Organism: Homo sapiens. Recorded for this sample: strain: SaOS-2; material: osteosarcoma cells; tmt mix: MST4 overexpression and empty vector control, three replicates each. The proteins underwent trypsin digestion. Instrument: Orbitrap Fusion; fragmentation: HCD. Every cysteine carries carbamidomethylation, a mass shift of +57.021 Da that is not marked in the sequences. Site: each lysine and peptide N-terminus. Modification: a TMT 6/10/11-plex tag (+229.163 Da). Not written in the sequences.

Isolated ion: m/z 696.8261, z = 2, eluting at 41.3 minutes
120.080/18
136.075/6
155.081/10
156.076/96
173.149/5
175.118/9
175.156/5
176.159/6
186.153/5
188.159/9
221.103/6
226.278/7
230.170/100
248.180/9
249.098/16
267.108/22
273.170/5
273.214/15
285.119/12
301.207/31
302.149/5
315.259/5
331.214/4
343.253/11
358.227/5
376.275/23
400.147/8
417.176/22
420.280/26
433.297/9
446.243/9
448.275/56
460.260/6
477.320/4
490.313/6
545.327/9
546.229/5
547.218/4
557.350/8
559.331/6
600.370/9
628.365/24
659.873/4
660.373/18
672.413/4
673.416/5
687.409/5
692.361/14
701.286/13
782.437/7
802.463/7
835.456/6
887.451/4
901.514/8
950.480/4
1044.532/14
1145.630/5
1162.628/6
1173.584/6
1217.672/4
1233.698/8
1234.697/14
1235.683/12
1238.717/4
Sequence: AFPM[Oxidation]PGFDEH, 99%
Formula: C61[13C]4H90N13[15N]O18S
Precursor error: -0.5 ppm
Intensity explained: 60%
Backbone bonds with an ion: 8 of 9
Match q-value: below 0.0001
Measured neutral mass: 1391.638 Da
Fragment ions:
| m/z | ion |
|---|---|
| 156.076 | y1 |
| 285.119 | y2 |
| 400.147 | y3 |
| 547.218 | y4 |
| 701.286 | y6 |
| 301.207 | b1 |
| 448.275 | b2 |
| 545.327 | b3 |
| 692.361 | b4 |
| 267.108 | y2-H2O |
| 628.365 | b4-CH4SO |
| 782.437 | b6-CH4SO |
| 1044.532 | b8-CH4SO |
| 273.214 | a1 |
| 420.280 | a2 |
| 302.149 | internal PGF |
| 417.176 | internal PGFD |
| 120.080 | Imm-F |
| 230.170 | tag ion |